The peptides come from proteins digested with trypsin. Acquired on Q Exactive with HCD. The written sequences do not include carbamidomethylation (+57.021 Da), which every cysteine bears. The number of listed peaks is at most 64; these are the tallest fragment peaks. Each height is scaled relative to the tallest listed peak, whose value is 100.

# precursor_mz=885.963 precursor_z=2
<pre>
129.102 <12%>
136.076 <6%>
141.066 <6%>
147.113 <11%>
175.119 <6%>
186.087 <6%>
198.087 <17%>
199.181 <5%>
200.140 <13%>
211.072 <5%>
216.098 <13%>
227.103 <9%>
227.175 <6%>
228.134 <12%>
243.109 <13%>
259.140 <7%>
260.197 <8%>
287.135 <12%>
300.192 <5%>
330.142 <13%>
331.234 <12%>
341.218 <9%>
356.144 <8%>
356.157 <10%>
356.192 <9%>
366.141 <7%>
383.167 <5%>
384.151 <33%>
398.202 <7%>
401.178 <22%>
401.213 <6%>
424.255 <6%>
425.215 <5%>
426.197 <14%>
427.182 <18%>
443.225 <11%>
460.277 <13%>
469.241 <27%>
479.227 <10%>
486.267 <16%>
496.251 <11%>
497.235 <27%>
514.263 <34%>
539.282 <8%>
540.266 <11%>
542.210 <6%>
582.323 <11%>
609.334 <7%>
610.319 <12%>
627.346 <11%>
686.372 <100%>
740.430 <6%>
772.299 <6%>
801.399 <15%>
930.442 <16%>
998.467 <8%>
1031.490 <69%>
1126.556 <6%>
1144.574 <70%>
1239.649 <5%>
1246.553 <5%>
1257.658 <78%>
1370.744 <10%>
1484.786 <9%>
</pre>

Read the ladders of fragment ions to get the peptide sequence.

The precursor is at m/z 885.963, its charge is 2+, and its neutral mass is 1769.911 Da.

The y ions, taken from the C-terminus, build up from water plus a proton (19.018):
y1 147.113: +128.095 = K
y2 260.197: +113.084 = L/I
y3 331.234: +71.037 = A
y4 460.277: +129.043 = E
y6 686.372: +226.095 = tentatively E + P, order unknown
y7 801.399: +115.027 = D
y8 930.442: +129.043 = E
y9 1031.490: +101.048 = T
y10 1144.574: +113.084 = L/I
y11 1257.658: +113.084 = L/I
y12 1370.744: +113.086 = L/I
y13 1484.786: +114.042 = N
Beyond the last y ion, up to the whole peptide (MH+): 286.13 = a gap of unknown composition

Beginning at a proton (1.007), read the b ions from the N-terminus:
b? 216.098: +215.091 = tentatively N + T, or Q + S, order unknown
b? 287.135: +71.037 = A
b? 401.178: +114.043 = N
b? 514.263: +113.085 = L/I
b? 627.346: +113.083 = L/I
b? 740.430: +113.084 = L/I

That gives [gap 215.091]ANLLLTED[gap 226.095]EALK; these steps do not settle the rest. L is written for L/I.

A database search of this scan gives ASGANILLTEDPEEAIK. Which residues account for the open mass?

- ASG: calculated 215.091, observed 215.091
- PE: calculated 226.095, observed 226.095
Whole peptide: calculated 1769.905 Da, measured 1769.911.

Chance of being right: 99%
Assignments:
- 129.10: y1-H2O
- 141.07: b2-H2O
- 147.11: y1
- 186.09: int AN
- 198.09: b3-H2O
- 199.18: int IL-CO
- 200.14: int NI-CO
- 216.10: b3
- 227.10: int PE
- 227.18: int IL
- 228.13: int NI
- 243.11: int GAN
- 259.14: a4
- 260.20: y2
- 287.14: b4
- 330.14: int SGAN
- 331.23: y3
- 341.22: int NIL
- 356.14: int PEE
- 356.19: int GANI
- 383.17: b5-H2O
- 384.15: b5-NH3
- 401.18: b5
- 427.18: int PEEA
- 460.28: y4
- 486.27: a6
- 496.25: b6-H2O
- 497.24: b6-NH3
- 514.26: b6
- 540.27: int PEEAI
- 609.33: b7-H2O
- 610.32: b7-NH3
- 627.35: b7
- 686.37: y6
- 740.43: b8
- 801.40: y7
- 930.44: y8
- 1031.49: y9
- 1126.56: y10-H2O
- 1144.57: y10
- 1239.65: y11-H2O
- 1257.66: y11
- 1370.74: y12
- 1484.79: y13